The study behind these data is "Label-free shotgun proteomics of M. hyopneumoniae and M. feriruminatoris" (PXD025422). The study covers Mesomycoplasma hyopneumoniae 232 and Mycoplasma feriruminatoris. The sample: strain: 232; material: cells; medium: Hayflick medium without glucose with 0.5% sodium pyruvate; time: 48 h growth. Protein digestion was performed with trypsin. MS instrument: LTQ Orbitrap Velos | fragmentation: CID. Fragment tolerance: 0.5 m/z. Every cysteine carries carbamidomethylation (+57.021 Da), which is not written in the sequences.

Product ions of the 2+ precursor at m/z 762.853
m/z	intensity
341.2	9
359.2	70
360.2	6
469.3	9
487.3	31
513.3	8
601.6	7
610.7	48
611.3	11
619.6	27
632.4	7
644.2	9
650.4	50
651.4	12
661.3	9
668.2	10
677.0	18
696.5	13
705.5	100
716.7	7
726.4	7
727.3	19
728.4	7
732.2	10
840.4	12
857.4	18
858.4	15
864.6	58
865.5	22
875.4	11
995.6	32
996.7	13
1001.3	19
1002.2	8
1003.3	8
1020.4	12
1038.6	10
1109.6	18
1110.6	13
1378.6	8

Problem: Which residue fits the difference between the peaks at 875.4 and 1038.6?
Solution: Difference 163.2, in line with tyrosine (Y) (residue mass 163.1).

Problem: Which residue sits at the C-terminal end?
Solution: Lysine, i.e. K.

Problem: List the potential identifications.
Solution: DGDQNMTIYKPDK
Match confidence: 0.99

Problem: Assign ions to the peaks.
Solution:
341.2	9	y3-18
359.2	70	y3
360.2	6	y3+i
469.3	9	y4-18
487.3	31	y4
513.3	8	b5-17
601.6	7	unassigned
610.7	48	unassigned
611.3	11	unassigned
619.6	27	y10^2
632.4	7	unassigned
644.2	9	b6-17
650.4	50	y5
651.4	12	y5+i
661.3	9	b6
668.2	10	unassigned
677.0	18	y11^2
696.5	13	y12-18^2
705.5	100	y12^2
716.7	7	unassigned
726.4	7	unassigned
727.3	19	unassigned
728.4	7	unassigned
732.2	10	unassigned
840.4	12	unassigned
857.4	18	b8-18
858.4	15	unassigned
864.6	58	y7
865.5	22	y7+i
875.4	11	b8
995.6	32	y8
996.7	13	y8+i
1001.3	19	unassigned
1002.2	8	unassigned
1003.3	8	unassigned
1020.4	12	b9-18
1038.6	10	b9
1109.6	18	y9
1110.6	13	y9+i
1378.6	8	b12

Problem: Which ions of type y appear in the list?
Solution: y3, y4, y5, y7, y8, y9, y10, y11 and y12.

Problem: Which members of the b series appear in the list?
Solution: b6, b8, b9 and b12.